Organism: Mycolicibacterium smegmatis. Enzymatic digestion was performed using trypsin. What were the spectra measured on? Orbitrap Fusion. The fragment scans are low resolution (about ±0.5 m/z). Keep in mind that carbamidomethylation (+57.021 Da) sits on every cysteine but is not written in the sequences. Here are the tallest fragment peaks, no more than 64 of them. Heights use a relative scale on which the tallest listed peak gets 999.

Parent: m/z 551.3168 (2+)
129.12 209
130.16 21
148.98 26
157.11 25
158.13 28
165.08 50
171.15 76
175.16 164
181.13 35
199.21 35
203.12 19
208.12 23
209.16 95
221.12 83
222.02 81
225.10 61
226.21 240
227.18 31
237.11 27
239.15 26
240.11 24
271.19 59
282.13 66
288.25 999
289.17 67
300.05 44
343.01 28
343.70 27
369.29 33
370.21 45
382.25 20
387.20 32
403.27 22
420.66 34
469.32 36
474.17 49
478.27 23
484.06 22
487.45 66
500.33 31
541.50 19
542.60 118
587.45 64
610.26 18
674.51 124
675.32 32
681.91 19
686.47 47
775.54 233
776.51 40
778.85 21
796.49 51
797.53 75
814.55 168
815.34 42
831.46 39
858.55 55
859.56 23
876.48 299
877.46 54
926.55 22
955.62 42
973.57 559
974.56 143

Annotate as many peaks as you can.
[(175.16, "y1"), (288.25, "y2"), (403.27, "y3"), (474.17, "y4"), (587.45, "y5"), (674.51, "y6"), (775.54, "y7"), (876.48, "y8"), (973.57, "y9"), (226.21, "b2"), (814.55, "b8"), (157.11, "y1-H2O"), (158.13, "y1-NH3"), (271.19, "y2-NH3"), (858.55, "y8-H2O"), (955.62, "y9-H2O"), (208.12, "b2-H2O"), (209.16, "b2-NH3"), (796.49, "b8-H2O"), (797.53, "b8-NH3"), (542.60, "p-H2O++"), (675.32, "y6 iso1"), (776.51, "y7 iso1"), (877.46, "y8 iso1"), (974.56, "y9 iso1")]

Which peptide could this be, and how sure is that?
- KPTTSIADLR (prob. 99%)

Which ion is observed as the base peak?
The peak at m/z 288.25 is the ion y2, which here means the last 2 residues (LR), charge 1+.